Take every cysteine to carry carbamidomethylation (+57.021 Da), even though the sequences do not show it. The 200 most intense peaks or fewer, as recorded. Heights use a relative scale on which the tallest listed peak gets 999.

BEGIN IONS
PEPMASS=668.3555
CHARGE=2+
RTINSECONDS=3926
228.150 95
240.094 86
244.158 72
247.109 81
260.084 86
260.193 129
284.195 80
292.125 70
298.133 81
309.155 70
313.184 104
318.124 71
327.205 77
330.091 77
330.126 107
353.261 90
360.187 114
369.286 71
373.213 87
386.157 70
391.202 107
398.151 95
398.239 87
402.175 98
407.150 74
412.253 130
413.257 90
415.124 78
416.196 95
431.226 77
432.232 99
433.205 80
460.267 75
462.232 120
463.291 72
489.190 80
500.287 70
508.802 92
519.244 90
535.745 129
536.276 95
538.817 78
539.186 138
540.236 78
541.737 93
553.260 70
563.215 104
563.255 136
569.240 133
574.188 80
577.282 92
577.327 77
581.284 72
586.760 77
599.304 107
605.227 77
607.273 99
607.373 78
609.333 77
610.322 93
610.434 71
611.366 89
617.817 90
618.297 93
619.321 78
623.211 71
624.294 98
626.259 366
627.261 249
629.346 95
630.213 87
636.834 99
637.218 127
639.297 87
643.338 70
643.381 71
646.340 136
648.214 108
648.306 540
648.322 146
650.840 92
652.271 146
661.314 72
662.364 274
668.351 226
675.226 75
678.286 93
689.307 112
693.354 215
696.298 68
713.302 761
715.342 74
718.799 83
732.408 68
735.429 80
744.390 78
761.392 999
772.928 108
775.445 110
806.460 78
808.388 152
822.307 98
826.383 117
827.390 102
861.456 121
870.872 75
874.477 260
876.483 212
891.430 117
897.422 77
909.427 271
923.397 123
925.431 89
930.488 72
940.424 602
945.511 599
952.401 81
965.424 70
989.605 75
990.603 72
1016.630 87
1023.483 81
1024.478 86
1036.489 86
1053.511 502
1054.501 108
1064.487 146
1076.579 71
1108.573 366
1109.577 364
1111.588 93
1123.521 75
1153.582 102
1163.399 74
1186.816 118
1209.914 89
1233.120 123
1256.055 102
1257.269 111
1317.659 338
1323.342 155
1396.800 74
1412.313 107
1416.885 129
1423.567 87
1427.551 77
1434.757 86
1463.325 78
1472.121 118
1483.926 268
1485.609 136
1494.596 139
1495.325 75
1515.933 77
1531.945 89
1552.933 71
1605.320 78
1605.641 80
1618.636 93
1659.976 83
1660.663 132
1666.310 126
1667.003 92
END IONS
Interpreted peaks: 648.306: y_5 | 761.392: y_6 +I | 874.477: y_7 +I | 945.511: y_8 +A | 1108.573: y_9 +Y | 391.202: b_3 +VQY | 462.232: b_4 +A | 668.351: precursor 2+ | 1109.577: y_9 isotope
Proposed peptide: VQYAIIAESWR
Match confidence: 99%
Competing matches: -
PTMs: none; Cleavages seen: 5 of 10; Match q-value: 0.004; Neutral mass: 1334.696 Da

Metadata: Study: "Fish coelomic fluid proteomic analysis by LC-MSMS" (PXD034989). Digestion: trypsin. Spectra from timsTOF Pro.